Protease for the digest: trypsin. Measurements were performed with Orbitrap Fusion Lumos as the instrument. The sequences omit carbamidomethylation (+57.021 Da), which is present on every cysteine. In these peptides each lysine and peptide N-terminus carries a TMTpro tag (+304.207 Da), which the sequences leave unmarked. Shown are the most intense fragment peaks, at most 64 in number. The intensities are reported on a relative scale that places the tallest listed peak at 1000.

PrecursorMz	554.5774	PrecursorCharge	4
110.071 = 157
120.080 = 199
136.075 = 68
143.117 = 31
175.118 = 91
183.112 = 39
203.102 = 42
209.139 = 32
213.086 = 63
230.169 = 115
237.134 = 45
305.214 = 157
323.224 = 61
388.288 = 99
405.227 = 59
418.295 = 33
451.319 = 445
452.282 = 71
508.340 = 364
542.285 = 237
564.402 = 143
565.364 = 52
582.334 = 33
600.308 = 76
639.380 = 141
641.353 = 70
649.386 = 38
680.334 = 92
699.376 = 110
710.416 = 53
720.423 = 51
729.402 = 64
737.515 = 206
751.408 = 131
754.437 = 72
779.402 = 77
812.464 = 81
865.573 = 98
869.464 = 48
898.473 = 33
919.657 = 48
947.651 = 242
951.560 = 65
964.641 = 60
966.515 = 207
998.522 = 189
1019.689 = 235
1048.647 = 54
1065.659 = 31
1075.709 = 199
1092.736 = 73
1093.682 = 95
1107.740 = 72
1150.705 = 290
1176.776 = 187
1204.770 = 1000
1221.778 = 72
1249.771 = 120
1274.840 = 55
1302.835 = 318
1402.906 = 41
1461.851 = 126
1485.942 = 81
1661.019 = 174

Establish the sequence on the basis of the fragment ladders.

At charge 4+, a precursor m/z of 554.5774 gives a neutral mass of 2214.280 Da.

y-ion series, C-terminus onward, starting at 19.018 (water plus a proton):
y1 175.118: +156.100 = R
y3 405.227: +230.109 = a gap that could be E + T, or M + V
y4 542.285: +137.058 = H
y5 641.353: +99.068 = V
y6 754.437: +113.084 = L/I
y7 869.464: +115.027 = D
y8 966.515: +97.051 = P
Remainder from the last y ion to MH+: 1248.77 = residues not identified by this step

With a proton (1.007) as the starting point, the b ladder from the N-terminus reads:
b1 737.515: +736.508 = K(+304.21) with the terminal +304.21
b2 865.573: +128.058 = Q
b3 964.641: +99.068 = V
b4 1093.682: +129.041 = E
b5 1150.705: +57.023 = G
b6 1249.771: +99.066 = V
b8 1461.851: +212.080 = a gap that could be D + P

The steps fix KQVEGVPDLVH[230.109 Da]R, where a mass stands for residues that they leave open. L stands for leucine or isoleucine, which have the same mass.

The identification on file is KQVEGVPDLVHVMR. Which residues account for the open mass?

VM accounts for the 230.109 gap (calc. 230.109).
Peptide mass: 2214.280 Da (calculated).

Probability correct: 99%
Ion assignments: 1150.705 b5 | 542.285 y4 | 966.515 y8 | 737.515 b1 | 110.071 Imm-H | 305.214 intact tag | 1461.851 b8 | 1249.771 b6 | 865.573 b2 | 1093.682 b4 | 175.118 y1 | 1221.778 a6 | 754.437 y6 | 641.353 y5 | 964.641 b3 | 405.227 y3 | 869.464 y7